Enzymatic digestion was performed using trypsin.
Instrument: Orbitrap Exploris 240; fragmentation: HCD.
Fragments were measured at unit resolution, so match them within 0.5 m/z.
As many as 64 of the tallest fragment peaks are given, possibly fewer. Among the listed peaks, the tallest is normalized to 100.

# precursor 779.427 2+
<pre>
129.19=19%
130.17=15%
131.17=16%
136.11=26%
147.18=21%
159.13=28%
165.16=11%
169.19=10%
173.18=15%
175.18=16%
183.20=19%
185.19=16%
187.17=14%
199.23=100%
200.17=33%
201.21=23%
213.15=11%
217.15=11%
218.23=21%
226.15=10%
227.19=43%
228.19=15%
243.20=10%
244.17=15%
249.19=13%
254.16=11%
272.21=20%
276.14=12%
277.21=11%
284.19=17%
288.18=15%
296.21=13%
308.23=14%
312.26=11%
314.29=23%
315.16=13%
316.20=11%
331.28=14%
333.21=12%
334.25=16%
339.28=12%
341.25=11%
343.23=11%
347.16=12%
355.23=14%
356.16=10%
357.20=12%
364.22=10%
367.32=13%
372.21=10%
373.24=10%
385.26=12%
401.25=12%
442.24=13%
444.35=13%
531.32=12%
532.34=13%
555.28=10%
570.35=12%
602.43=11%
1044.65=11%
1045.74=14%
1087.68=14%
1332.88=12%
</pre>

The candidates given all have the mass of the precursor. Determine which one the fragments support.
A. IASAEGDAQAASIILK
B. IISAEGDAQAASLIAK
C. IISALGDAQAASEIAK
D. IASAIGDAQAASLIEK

Which one? B, IISAEGDAQAASLIAK.

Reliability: very high
Annotation: {"a2": 199.23, "b2": 227.19, "b3": 314.29, "y2": 218.23, "y1": 147.18, "y1-H2O": 129.19, "y3": 331.28, "b3-H2O": 296.21, "b4-H2O": 367.32, "y4": 444.35, "b4": 385.26, "a4": 357.20, "y5": 531.32, "y11": 1044.65, "y6": 602.43}